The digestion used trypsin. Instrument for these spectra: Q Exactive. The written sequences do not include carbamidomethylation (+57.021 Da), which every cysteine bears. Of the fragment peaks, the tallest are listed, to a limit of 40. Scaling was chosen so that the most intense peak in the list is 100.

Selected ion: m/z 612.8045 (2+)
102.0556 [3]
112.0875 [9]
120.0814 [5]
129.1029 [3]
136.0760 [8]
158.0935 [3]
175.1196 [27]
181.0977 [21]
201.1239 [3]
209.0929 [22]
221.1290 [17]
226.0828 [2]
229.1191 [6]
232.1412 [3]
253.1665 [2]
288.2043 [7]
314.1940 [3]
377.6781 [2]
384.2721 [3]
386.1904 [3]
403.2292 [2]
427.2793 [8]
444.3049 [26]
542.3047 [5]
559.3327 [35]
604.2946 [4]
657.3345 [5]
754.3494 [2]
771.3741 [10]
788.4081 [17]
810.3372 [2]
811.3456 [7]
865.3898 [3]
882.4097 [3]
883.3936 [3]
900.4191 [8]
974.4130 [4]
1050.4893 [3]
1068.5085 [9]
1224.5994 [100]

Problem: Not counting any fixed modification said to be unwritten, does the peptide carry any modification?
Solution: Yes, as follows: cyclisation to pyroglutamate on the N-terminus.

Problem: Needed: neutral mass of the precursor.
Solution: Subtract 1.00728 from the m/z and multiply the result by 2: 1223.594 Da.

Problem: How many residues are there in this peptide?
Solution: Its length is 10 residues.

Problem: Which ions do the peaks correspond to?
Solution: {"y1+": 175.12, "y3+": 444.30, "y4+": 559.33, "y6+": 788.41, "b2+": 209.09, "b9+": 1050.49, "y1-NH3+": 158.09, "y2-NH3+": 314.19, "y3-NH3+": 427.28, "y4-NH3+": 542.30, "y5-NH3+": 657.33, "y6-NH3+": 771.37, "y6-NH3++": 386.19, "y7-NH3+": 900.42, "a2+": 181.10, "p-NH3++": 604.29, "p+": 1224.60, "internal VE-CO": 201.12, "internal VE": 229.12, "immonium E": 102.06, "immonium R-NH3": 112.09}

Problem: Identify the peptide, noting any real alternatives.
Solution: (pyro)-QPVENDDLRR
Confidence in the match: secure
Alternative assignments: none found

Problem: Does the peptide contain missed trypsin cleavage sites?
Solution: The chain stayed uncut after R9, which makes 1.

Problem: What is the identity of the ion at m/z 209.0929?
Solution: The identity of the m/z 209.0929 peak is b2+: the first 2 residues (QP), charge 1+.

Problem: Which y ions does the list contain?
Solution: y1, y3, y4 and y6.